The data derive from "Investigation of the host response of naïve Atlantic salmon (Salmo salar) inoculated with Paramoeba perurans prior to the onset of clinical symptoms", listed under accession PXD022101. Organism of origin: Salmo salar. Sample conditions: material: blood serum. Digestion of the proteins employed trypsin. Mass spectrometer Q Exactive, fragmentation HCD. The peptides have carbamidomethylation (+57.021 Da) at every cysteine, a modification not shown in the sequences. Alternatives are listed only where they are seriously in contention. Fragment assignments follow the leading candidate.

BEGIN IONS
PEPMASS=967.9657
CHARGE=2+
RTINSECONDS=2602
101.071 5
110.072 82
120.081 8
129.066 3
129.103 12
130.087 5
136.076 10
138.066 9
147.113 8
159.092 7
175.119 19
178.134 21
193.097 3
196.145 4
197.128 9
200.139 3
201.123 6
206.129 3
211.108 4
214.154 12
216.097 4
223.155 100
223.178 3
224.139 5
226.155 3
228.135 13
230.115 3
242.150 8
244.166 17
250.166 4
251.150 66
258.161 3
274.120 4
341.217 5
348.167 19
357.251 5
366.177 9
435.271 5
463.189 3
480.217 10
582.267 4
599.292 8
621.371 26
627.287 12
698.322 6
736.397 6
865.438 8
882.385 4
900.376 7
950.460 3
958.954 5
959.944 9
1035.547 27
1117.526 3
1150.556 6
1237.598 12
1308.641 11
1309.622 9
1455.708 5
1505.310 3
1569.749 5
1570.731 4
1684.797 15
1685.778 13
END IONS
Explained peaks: y1 (175.119); y3 (435.271); y5 (621.371); y6 (736.397); y7 (865.438); y9 (1035.547); y10 (1150.556); y11 (1237.598); y12 (1308.641); y13 (1455.708); y14 (1569.749); y15 (1684.797); b2 (251.150); b3 (366.177); b4 (480.217); b5 (627.287); b6 (698.322); b8 (900.376); b3-H2O (348.167); b4-NH3 (463.189); b8-H2O (882.385); a2 (223.155); a5 (599.292); precursor-H2O++ (958.954); immonium H (110.072); immonium F (120.081)
Peptide matches:
  HIDNFASDGIEDSVLFR, 0.99
Modified residues: none
Error: -0.1 ppm
Bonds covered: 12 of 16
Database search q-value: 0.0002
Source protein: Uncharacterized protein (LOC106570873, A0ABM3CXL7)
Residues: 1605-1621
Neutral mass: 1933.917 Da
Stretches of unproven order: H1-I2, G9-I10, S13-V14, L15-F16